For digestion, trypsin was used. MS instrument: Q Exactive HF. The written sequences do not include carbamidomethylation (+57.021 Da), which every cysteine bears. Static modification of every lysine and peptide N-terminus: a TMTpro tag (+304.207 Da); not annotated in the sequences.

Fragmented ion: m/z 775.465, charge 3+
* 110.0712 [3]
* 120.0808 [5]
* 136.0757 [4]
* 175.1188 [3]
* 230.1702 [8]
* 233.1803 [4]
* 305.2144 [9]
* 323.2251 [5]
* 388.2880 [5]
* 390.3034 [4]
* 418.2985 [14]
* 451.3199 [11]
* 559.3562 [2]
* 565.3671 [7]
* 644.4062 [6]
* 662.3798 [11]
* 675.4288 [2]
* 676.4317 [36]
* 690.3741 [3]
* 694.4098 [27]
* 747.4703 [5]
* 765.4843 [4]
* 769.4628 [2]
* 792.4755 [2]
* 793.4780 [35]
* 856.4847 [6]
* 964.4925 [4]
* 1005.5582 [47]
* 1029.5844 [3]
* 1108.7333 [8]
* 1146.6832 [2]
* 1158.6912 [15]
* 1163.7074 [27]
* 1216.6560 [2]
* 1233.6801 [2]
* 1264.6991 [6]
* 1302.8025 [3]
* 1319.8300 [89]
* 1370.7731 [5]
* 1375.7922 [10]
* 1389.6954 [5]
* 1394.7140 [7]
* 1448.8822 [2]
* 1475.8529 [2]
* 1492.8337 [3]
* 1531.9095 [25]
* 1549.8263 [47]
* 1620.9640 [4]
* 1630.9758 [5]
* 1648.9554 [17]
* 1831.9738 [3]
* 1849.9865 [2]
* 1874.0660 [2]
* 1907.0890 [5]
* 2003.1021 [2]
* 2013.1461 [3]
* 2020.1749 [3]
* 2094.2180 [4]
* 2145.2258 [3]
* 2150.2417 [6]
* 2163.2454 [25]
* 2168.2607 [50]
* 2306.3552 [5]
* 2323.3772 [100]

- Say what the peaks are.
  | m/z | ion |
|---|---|
| 451.3199 | y1 +K |
| 676.4317 | y3 +PQ |
| 1108.7333 | y4 +K |
| 1319.8300 | y6 +PN |
| 1531.9095 | y8 +PD |
| 1630.9758 | y9 +V |
| 1907.0890 | y11 +FE |
| 418.2985 | b1 +L |
| 565.3671 | b2 +F |
| 694.4098 | b3 +E |
| 793.4780 | b4 +V |
| 1005.5582 | b6 +PD |
| 1216.6560 | b8 +PN |
| 1648.9554 | b9 +K |
| 1874.0660 | b11 +PQ |
| 1302.8025 | y6-NH3 |
| 390.3034 | a1 |
| 765.4843 | a4 |
| 1620.9640 | a9 |
| 769.4628 | parent-H2O+++ |
| 644.4062 | int PNK |
| 856.4847 | int PDPNK |
| 120.0808 | Imm-F |
| 305.2144 | tag ion |

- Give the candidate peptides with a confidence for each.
  LFEVPDPNKPQK
Posterior probability: 0.99

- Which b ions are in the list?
  b1, b2, b3, b4, b6, b8, b9 and b11.

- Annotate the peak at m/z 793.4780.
  The peak at m/z 793.4780 belongs to b4, i.e. the first 4 residues (LFEV), charge 1+.

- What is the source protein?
  IQ motif and SEC7 domain-containing protein 1 (Iqsec1, A0A0G2JUG7), residues 758 to 769.